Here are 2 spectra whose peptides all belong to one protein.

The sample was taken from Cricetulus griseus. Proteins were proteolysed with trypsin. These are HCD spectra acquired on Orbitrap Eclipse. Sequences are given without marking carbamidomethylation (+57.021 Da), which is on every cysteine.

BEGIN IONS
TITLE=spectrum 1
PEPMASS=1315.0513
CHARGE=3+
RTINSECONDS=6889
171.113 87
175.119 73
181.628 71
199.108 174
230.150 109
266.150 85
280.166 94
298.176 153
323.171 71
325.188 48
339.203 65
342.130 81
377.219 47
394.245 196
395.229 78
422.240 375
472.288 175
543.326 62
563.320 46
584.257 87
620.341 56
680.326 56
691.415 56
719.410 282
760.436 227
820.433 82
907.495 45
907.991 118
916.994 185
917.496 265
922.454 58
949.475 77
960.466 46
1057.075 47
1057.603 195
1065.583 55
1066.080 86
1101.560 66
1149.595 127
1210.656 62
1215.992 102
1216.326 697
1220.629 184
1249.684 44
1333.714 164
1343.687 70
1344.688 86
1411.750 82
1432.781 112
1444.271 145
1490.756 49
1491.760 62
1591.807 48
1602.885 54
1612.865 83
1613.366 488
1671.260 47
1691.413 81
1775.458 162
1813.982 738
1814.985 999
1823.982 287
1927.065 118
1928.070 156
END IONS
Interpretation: TPVPPAGVPLQPEDLEFTKLPNGLVIASLENYAPLSR [99%]
Fragment assignments:
a2	171.113
y1	175.119
b2	199.108
internal TK	230.150
internal PPA	266.150
b3-H2O	280.166
b3	298.176
internal PPAG	323.171
internal LPN	325.188
internal PLQ	339.203
internal PED	342.130
b4-H2O	377.219
b4	395.229
internal PPAGV	422.240
y4	472.288
y5	543.326
b6	563.320
internal PEDLE	584.257
b7	620.341
internal PLQPED	680.326
a8	691.415
b8	719.410
y7	820.433
y17++	907.495
y8	949.475
b20-NH3++	1057.075
b11	1057.603
b20++	1065.583
b20++ isotope	1066.080
y10	1149.595
y34+++	1215.992
y11	1220.629
y12	1333.714
y13	1432.781
y15	1602.885
y29++	1612.865
y17	1813.982
y17 isotope	1814.985
y18	1927.065
y18 isotope	1928.070

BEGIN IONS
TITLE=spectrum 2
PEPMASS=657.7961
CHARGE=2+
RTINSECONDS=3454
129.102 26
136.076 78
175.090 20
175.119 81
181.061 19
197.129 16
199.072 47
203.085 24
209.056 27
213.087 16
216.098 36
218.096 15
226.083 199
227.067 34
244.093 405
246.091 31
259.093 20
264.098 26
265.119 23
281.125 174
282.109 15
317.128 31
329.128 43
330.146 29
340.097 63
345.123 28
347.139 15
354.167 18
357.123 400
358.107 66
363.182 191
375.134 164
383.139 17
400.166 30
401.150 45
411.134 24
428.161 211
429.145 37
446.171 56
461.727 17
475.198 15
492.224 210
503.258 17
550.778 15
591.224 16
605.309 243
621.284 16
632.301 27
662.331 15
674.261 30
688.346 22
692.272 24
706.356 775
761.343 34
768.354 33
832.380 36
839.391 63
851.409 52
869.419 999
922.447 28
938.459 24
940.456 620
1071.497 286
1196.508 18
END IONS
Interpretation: ENMAYTIEGMR [99%]
Fragment assignments:
imm(Y)	136.076
internal MA-CO	175.090
y1	175.119
internal MA	203.085
a2	216.098
internal NM-CO	218.096
b2-H2O	226.083
b2-NH3	227.067
b2	244.093
internal NM	246.091
internal YT	265.119
internal NMA	317.128
a3	347.139
b3-H2O	357.123
b3-NH3	358.107
y3	363.182
b3	375.134
b4-H2O	428.161
b4-NH3	429.145
b4	446.171
y8-H2O++	461.727
y4-NH3	475.198
y4	492.224
b5-H2O	591.224
y5	605.309
y6-H2O	688.346
b6-H2O	692.272
y6	706.356
y7-H2O	851.409
y7	869.419
y8-H2O	922.447
y8	940.456
y9	1071.497

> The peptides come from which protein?
Cytochrome b-c1 complex subunit 2, mitochondrial (LOC100750822, G3IGA2).

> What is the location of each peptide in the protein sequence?
TPVPPAGVPLQPEDLEFTKLPNGLVIASLENYAPLSR (24-60), ENMAYTIEGMR (117-127).

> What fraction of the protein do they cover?
They cover 11% of the protein, 48 of its 453 residues.